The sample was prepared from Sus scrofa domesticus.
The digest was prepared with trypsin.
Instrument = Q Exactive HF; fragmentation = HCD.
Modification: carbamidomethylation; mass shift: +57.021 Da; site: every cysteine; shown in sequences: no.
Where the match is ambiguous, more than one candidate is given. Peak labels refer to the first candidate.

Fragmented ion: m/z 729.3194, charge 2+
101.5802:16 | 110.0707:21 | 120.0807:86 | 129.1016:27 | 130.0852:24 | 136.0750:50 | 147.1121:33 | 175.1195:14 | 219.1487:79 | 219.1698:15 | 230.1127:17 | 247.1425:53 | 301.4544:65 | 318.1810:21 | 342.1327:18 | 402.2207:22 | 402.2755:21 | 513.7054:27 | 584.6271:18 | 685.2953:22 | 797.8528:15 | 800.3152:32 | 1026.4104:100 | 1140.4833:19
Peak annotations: 147.1121 -> y1; 685.2953 -> y6; 800.3152 -> y7; 1026.4104 -> y9; 513.7054 -> y9(2+); 1140.4833 -> y10; 247.1425 -> b2; 318.1810 -> b3; 129.1016 -> y1-H2O; 130.0852 -> y1-NH3; 219.1487 -> a2; 120.0807 -> imm. F
ID: VFANPEDCSSFGK
Chance of being right: 99%
Chemical formula: C63H92N16O22S | Calculated monoisotopic mass: 1456.6293 Da | Share of listed intensity explained: 64% | Cleavages seen: 6 of 12 | From protein: Microsomal glutathione S-transferase 1 (MGST1, P79382) | Location: 43-55 | Order not fixed by the main ion series: V1-F2, P5-E6, C8-G12